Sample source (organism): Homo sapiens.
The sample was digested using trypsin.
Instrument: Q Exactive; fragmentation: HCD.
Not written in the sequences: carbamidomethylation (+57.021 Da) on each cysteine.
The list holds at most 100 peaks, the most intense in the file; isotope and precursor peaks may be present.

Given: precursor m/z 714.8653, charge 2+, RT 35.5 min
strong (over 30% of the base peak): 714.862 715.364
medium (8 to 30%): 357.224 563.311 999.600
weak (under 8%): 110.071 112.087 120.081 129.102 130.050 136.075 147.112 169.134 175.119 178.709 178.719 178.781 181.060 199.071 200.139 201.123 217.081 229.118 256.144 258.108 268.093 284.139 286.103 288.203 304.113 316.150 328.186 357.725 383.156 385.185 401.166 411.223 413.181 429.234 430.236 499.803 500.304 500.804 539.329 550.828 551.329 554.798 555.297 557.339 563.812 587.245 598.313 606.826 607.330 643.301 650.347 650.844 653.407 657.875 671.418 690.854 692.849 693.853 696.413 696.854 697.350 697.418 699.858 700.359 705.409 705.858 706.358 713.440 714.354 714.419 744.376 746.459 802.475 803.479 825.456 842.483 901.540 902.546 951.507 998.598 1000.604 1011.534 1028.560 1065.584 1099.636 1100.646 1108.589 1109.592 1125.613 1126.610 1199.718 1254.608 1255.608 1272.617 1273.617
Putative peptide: (ac)-SSSPWEPATLRR [99%]
Elemental formula: C62H97N19O20 | Calculated mass: 1427.7157 Da | Cleavages seen: 7 of 11 | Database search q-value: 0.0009 | From protein: Sterol carrier protein 2 (SCP2, P22307) | Species: Homo sapiens | Observed mass: 1427.716 Da | Residues the ladder does not order: P7-R11
Ions assigned:
  175.119 y1
  357.224 y6++
  842.483 y7
  1028.560 y8
  1125.613 y9
  563.311 y9++
  606.826 y10++
  650.347 y11++
  130.050 b1
  217.081 b2
  304.113 b3
  401.166 b4
  587.245 b5
  1254.608 b11
  696.413 y6-NH3
  825.456 y7-NH3
  1011.534 y8-NH3
  1108.589 y9-NH3
  554.798 y9-NH3++
  598.313 y10-NH3++
  199.071 b2-H2O
  286.103 b3-H2O
  383.156 b4-H2O
  705.858 p-H2O++
  714.862 p++
  256.144 internal PW-CO
  284.139 internal PW
  413.181 internal PWE
  539.329 internal PATLR
  112.087 immonium R-NH3
  357.725 y6++ isotope
  555.297 y9-NH3++ isotope
  563.812 y9++ isotope
  607.330 y10++ isotope
  650.844 y11++ isotope
  697.418 y6-NH3 isotope
  706.358 p-H2O++ isotope
  715.364 p++ isotope
  1109.592 y9-NH3 isotope
  1126.610 y9 isotope
  1255.608 b11 isotope